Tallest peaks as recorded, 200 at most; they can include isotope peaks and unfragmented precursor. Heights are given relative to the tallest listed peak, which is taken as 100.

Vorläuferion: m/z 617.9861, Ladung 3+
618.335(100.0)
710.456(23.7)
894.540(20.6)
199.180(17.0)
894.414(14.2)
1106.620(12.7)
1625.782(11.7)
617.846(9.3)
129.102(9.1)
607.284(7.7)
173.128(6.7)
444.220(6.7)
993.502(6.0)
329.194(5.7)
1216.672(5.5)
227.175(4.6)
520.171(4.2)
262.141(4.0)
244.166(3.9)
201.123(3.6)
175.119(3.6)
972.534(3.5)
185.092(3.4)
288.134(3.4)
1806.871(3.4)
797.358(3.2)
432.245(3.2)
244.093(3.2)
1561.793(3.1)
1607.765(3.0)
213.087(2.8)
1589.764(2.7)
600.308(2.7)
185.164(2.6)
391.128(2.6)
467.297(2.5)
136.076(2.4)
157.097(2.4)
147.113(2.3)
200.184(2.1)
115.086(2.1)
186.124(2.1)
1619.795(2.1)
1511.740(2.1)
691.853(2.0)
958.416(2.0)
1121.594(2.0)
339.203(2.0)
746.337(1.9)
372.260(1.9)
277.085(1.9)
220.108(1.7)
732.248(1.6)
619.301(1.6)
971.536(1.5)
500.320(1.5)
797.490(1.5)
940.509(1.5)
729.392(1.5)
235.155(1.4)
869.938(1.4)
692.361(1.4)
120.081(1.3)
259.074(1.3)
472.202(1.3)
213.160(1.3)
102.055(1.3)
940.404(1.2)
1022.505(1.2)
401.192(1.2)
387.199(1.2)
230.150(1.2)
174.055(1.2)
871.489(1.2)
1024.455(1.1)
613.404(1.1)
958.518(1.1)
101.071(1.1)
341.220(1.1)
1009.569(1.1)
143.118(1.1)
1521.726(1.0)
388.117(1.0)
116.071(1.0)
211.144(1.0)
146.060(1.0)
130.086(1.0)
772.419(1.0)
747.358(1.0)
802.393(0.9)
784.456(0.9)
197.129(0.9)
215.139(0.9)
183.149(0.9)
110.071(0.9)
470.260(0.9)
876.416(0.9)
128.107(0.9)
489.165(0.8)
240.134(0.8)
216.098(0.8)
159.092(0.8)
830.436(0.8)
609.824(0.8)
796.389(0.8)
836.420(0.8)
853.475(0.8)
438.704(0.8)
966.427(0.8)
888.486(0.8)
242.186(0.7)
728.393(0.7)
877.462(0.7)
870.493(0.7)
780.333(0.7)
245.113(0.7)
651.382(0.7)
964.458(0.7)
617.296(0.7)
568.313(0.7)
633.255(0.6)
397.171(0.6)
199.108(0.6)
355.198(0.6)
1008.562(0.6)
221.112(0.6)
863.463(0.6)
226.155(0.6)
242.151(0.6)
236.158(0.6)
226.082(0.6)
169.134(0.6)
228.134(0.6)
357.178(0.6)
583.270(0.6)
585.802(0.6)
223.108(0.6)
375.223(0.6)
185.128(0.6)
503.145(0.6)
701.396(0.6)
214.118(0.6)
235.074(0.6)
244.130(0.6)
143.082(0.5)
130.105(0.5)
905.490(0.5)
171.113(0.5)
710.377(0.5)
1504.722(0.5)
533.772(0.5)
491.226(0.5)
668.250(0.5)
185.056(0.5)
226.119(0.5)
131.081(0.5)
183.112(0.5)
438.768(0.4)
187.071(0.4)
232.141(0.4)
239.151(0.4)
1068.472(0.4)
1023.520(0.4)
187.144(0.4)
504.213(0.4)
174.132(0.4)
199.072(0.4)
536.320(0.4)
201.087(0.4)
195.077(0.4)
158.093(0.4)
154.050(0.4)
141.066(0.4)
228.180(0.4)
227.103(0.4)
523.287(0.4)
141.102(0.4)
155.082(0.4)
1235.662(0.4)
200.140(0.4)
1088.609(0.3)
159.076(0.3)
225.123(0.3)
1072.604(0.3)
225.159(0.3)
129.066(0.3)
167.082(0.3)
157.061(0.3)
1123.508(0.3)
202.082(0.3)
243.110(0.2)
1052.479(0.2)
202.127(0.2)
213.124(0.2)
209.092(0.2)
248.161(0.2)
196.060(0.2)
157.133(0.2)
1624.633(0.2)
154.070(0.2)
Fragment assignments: 710.456 (y_6), 894.540 (y_8), 199.180 (a_2), 1106.620 (y_10), 1625.782 (y_14), 129.102 (y_1-H2O), 227.175 (b_2), 520.171 (int. NEM[+15.9949]E), 244.166 (y_2), 185.092 (int. PS), 244.093 (int. NE), 1561.793 (y_14-CH4SO), 1607.765 (y_14-H2O), 213.087 (int. PD), 391.128 (int. NEM[+15.9949]), 467.297 (int. PLQK), 157.097 (int. PS-CO), 147.113 (y_1), 200.184 (a_2 isotope), 1511.740 (y_13), 691.853 (y_12^2), 958.416 (b_8), 339.203 (int. PLQ), 746.337 (b_6), 372.260 (y_3), 277.085 (int. EM[+15.9949]), 500.320 (y_4), 797.490 (y_7), 869.938 (y_15^2), 692.361 (y_12^2 isotope), 259.074 (int. EM[+15.9949]-H2O), 102.055 (E immonium), 940.404 (b_8-H2O), 613.404 (y_5), 101.071 (Q immonium), 341.220 (b_3), 1009.569 (y_9), 211.144 (int. PL), 130.086 (y_1-NH3), 183.149 (int. PL-CO), 470.260 (b_4), 489.165 (int. M[+15.9949]EPD), 216.098 (int. NE-CO), 609.824 (y_11-NH3^2), 796.389 (b_14-NH3^2), 651.382 (int. PSPLQK), 397.171 (int. PDPS), 199.108 (int. EP-CO), 226.155 (y_2-H2O), 242.151 (y_4-NH3^2), 226.082 (int. NE-H2O), 228.134 (int. IN), 357.178 (int. INE), 130.105 (y_1-H2O isotope), 438.768 (y_8-H2O^2), 504.213 (int. INEM[+15.9949]), 228.180 (b_2 isotope), 227.103 (int. EP), 523.287 (int. PSPLQ), 1235.662 (y_11), 200.140 (int. IN-CO), 1088.609 (y_10-H2O), 167.082 (int. PS-H2O), 209.092 (int. EP-H2O)
Plausible peptides:
1) LINEM[+15.9949]EPDPSPLQKPK	firm
Chemical formula: C81H134N20O27S
Error: -4.5 ppm
Bonds covered: 15 of 15
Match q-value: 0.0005
Observed mass: 1850.936 Da
Order taken from the database: none

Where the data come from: The sample under study is from Nicotiana benthamiana. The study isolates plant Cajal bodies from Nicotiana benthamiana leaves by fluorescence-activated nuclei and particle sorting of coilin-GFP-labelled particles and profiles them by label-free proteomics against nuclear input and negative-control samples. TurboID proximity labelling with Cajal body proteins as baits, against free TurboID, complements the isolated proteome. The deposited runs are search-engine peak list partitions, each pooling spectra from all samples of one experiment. Sample details: material: leaf nuclear fractions and isolated Cajal bodies; extract: fluorescence-activated sorted nuclei and particles, crosslink reversed; method: label-free, Orbitrap Exploris 480, top20 HCD; pooled peak list. Peptides were generated by digestion with trypsin. Multiply charged fragments may be listed at their singly charged m/z, since the data were charge-deconvoluted.